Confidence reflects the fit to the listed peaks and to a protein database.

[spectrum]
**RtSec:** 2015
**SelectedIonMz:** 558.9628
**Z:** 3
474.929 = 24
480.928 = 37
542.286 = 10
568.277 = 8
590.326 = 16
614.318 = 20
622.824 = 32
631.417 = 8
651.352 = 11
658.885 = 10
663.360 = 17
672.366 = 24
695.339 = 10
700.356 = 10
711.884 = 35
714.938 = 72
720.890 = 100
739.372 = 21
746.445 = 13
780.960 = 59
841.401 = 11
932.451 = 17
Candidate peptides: {"SFPVLFDVDKVEKK with an aluminium ion in place of three protons (+23.958 Da) (unlocalised)": "tentative"}
Measured neutral mass: 1673.867 Da
Peak assignments:
480.93 y12+++
614.32 y10-NH3++
622.82 y10++
631.42 y5
663.36 y11-H2O++
672.37 y11++
695.34 internal PVLFD(al)V
711.88 y12-H2O++
720.89 y12++
746.45 y6

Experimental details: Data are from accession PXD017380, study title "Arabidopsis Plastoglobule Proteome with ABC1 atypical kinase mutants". Organism(s): Arabidopsis thaliana. Sample conditions: strain: Col-0; time: 2.5 weeks growth; medium: soil, 16 hour photoperiod. The protease used was trypsin. Measurements were performed with Q Exactive as the instrument.